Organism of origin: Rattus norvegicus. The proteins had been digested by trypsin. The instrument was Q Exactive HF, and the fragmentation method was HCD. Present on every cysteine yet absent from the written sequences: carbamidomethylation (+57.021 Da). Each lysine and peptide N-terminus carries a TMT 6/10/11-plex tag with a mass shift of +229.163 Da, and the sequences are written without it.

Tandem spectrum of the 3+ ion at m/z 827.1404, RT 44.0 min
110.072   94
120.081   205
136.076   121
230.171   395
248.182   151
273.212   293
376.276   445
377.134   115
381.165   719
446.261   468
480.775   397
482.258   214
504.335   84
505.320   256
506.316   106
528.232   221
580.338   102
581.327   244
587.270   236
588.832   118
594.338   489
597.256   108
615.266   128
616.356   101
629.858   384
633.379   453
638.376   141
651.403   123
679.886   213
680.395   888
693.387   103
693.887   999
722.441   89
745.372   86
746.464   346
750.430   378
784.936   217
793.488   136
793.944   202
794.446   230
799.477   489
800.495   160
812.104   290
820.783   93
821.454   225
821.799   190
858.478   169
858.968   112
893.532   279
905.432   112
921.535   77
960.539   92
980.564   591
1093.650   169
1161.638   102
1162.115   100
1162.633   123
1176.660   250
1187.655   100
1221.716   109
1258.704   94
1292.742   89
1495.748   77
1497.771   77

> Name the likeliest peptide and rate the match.
KEEDVQAQISFLQEK, probability 99%

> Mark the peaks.
immonium F 120.081
tag ion 230.171
y(1) 376.276
b(4)^2 480.775
y(2) 505.320
b(6)^2 594.338
y(3)-NH3 616.356
b(7)^2 629.858
y(3) 633.379
b(8)^2 693.887
y(4) 746.464
b(9)^2 750.430
b(10)-H2O^2 784.936
b(10)^2 793.944
b(10)^2 M+1 794.446
b(11)-H2O^2 858.478
b(11)-NH3^2 858.968
y(5) 893.532
b(4) 960.539
y(6) 980.564
y(7) 1093.650
y(8) 1221.716
b(7) 1258.704
y(9) 1292.742

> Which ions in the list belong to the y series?
y1, y2, y3, y4, y5, y6, y7, y8 and y9.

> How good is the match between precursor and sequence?
The expected m/z is 827.1386, making the error +2.2 ppm.

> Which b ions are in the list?
b4, b6, b7, b8, b9 and b10.